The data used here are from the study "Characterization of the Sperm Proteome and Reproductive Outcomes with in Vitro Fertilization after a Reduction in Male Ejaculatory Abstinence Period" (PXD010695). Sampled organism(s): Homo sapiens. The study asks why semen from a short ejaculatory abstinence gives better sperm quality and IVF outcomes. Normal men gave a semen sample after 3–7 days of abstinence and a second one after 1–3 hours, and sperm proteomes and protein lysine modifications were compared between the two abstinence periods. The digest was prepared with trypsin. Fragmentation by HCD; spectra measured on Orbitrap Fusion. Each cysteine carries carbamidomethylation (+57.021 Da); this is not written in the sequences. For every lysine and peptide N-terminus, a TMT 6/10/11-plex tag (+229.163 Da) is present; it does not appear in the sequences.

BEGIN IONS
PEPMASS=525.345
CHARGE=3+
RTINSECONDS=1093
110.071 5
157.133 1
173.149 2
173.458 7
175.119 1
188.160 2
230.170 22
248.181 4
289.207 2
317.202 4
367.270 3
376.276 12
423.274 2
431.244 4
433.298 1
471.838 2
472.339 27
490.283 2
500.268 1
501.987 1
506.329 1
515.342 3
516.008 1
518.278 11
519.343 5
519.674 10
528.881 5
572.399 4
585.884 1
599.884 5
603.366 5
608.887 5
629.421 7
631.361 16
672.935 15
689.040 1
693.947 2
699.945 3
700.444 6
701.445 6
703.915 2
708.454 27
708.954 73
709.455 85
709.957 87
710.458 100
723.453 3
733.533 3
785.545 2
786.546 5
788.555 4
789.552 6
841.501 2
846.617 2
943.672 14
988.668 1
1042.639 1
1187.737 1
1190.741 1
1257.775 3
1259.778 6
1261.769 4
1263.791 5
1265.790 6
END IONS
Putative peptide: SNSLPIKK [firm]
Molecular formula: C63[13C]12H131N14[15N]3O18
Calculated mass: 1573.0172 Da
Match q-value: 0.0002
Neutral mass: 1573.013 Da
Annotated peaks:
mz,ion
230.170,tag ion
289.207,a1
317.202,b1
367.270,y2^2+
376.276,y1
431.244,b2
472.339,y4^2+
490.283,a3
500.268,b3-18
518.278,b3
519.343,p-18^3+
519.674,p-17^3+
528.881,y5^2+
572.399,y6^2+
599.884,b7^2+
603.366,a4
629.421,y7^2+
631.361,b4
733.533,y2
841.501,b6
846.617,y3
943.672,y4